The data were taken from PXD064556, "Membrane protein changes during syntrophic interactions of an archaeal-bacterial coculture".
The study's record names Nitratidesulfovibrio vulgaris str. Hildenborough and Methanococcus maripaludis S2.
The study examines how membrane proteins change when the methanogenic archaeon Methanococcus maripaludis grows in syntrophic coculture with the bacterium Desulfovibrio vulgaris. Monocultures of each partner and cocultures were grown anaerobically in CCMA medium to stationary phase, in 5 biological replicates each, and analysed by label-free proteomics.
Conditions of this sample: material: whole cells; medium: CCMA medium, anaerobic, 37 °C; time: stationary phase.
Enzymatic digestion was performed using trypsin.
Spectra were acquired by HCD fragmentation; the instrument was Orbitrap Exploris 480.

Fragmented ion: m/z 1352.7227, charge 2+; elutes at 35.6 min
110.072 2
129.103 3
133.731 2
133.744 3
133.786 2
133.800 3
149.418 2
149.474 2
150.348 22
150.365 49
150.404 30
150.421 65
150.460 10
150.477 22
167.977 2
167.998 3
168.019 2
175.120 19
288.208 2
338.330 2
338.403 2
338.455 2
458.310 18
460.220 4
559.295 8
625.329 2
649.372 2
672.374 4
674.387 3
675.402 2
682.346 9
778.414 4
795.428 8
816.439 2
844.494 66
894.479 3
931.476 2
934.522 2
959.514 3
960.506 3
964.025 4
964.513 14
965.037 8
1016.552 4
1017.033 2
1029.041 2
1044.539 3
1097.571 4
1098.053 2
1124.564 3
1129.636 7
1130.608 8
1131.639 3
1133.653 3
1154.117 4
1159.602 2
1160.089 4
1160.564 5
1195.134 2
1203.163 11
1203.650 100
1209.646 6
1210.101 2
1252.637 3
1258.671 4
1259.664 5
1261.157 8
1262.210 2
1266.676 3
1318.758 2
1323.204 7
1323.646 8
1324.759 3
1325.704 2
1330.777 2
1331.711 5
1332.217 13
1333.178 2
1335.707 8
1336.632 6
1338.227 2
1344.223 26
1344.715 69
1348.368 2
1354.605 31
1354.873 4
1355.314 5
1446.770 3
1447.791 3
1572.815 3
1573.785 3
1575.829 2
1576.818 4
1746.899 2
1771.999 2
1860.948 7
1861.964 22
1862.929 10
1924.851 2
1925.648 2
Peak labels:
175.12: y1 +R
288.21: y2 +L
458.31: y4 +AV
674.39: y6 +SE
844.49: y8 +AV
959.51: y9 +D
1129.64: y11 +AV
1258.67: y12 +E
1572.82: y15 +GQE
964.03: y18^2+ +RVV
1203.16: y22^2+
649.37: b6
778.41: b7 +E
934.52: b8 +R
1446.77: b13
1575.83: b14 +E
1860.95: b17 +AVD
1159.60: b22^2+
1016.55: b9-NH3
1344.22: precursor-NH3^2+
110.07: immonium H
1259.66: y12 isotope
1344.72: precursor-NH3^2+ isotope
Peptide: LADVLHERVVGQEEAVDAVSEAVLR
Certainty: 99%
Monoisotopic mass: 2703.4192 Da; Precursor error: +4.3 ppm; Explained intensity: 30%; Bonds covered: 14 of 24; From protein: Chaperone protein ClpB (clpB, Q72AW6); Taxon: Nitratidesulfovibrio vulgaris